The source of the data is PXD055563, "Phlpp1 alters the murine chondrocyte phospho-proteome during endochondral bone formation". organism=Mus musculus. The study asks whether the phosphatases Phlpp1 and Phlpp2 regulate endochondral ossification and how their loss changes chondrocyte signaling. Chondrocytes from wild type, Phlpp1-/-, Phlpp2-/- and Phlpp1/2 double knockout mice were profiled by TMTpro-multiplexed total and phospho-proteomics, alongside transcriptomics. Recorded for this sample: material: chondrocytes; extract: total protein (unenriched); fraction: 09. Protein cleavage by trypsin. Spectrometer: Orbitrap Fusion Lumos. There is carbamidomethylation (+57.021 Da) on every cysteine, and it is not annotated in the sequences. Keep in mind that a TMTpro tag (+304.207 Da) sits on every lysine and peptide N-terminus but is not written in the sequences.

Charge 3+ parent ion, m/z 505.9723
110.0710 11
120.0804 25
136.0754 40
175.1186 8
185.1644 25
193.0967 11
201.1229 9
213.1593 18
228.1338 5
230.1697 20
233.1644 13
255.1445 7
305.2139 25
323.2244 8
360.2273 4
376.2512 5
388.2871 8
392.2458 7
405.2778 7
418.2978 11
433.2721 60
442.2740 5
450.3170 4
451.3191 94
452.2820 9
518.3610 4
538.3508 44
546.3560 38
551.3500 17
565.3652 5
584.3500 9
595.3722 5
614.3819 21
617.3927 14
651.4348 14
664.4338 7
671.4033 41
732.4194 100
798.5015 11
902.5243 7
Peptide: QLADIGYK (very high, 99%)
Modifications: only the fixed ones; Theoretical neutral mass: 1514.8954 Da; Precursor mass error: -0.2 ppm; Share of listed intensity explained: 58%; Bond coverage: 7 of 7; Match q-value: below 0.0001; Organism: Mus musculus; Stretches of unproven order: none
Assigned peaks:
110.0710 11 unknown
120.0804 25 unknown
136.0754 40 immonium Y
175.1186 8 unknown
185.1644 25 unknown
193.0967 11 unknown
201.1229 9 unknown
213.1593 18 unknown
228.1338 5 unknown
230.1697 20 unknown
233.1644 13 unknown
255.1445 7 unknown
305.2139 25 intact tag
323.2244 8 unknown
360.2273 4 unknown
376.2512 5 unknown
388.2871 8 unknown
392.2458 7 unknown
405.2778 7 a1
418.2978 11 unknown
433.2721 60 b1
442.2740 5 unknown
450.3170 4 unknown
451.3191 94 y1
452.2820 9 unknown
518.3610 4 a2
538.3508 44 unknown
546.3560 38 b2
551.3500 17 unknown
565.3652 5 unknown
584.3500 9 unknown
595.3722 5 unknown
614.3819 21 y2
617.3927 14 b3
651.4348 14 unknown
664.4338 7 unknown
671.4033 41 y3
732.4194 100 b4
798.5015 11 unknown
902.5243 7 b6